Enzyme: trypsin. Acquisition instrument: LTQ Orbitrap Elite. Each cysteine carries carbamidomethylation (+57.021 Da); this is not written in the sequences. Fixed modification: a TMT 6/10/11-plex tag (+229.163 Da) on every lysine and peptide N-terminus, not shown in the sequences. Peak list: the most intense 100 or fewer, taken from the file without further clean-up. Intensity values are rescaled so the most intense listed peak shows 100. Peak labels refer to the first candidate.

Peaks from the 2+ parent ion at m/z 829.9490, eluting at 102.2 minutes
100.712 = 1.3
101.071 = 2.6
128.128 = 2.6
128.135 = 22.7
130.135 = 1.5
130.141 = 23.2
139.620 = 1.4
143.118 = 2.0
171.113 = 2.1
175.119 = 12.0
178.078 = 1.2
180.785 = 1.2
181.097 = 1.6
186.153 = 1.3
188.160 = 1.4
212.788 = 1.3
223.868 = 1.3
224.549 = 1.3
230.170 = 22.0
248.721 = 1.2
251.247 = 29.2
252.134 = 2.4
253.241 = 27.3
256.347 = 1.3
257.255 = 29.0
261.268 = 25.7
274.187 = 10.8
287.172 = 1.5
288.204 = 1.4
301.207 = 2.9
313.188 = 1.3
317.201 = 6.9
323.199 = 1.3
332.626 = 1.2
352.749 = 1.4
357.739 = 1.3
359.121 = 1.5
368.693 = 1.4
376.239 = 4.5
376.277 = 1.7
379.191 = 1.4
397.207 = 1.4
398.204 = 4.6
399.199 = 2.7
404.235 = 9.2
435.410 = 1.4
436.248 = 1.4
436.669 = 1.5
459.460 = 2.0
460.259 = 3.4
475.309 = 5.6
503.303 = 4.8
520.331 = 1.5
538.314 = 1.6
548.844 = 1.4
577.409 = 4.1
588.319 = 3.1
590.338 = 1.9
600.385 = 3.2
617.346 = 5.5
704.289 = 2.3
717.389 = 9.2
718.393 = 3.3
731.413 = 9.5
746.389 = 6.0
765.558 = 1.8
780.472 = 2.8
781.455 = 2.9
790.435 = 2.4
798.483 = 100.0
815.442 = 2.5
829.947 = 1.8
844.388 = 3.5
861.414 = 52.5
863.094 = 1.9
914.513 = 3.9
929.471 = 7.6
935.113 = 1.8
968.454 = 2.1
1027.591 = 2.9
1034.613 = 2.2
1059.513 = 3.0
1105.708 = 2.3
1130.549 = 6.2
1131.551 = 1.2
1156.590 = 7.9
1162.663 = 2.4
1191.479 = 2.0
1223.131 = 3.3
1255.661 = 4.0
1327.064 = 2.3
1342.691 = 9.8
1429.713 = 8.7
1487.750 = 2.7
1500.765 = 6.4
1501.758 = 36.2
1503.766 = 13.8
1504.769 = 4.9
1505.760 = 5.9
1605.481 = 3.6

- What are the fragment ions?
  175.12 = y1 +R; 288.20 = y2 +I; 600.39 = y5 +AQL; 798.48 = y7 +PT; 1156.59 = y10 +NED; 1255.66 = y11 +V; 1342.69 = y12 +S; 317.20 = b1 +S; 404.24 = b2 +S; 503.30 = b3 +V; 617.35 = b4 +N; 746.39 = b5 +E; 861.41 = b6 +D; 1059.51 = b8 +PT; 1130.55 = b9 +A; 780.47 = y7-H2O; 781.46 = y7-NH3; 844.39 = b6-NH3; 376.24 = a2; 475.31 = a3; 718.39 = a5; 829.95 = precursor++; 313.19 = internal AQL; 359.12 = internal NED; 398.20 = internal PTAQ; 101.07 = Q immonium; 230.17 = tag ion; 128.13 = tag reporter; 128.14 = tag reporter; 130.14 = tag reporter; 130.14 = tag reporter; 1131.55 = b9 M+1

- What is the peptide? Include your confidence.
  {"SSVNEDPTAQLIR": "99%"}
Probably mixed in: ETQVQVLEQK [z=2] - 376.28 = y1; 460.26 = b2; 588.32 = b3; 815.44 = b5; 914.51 = b6; 1027.59 = b7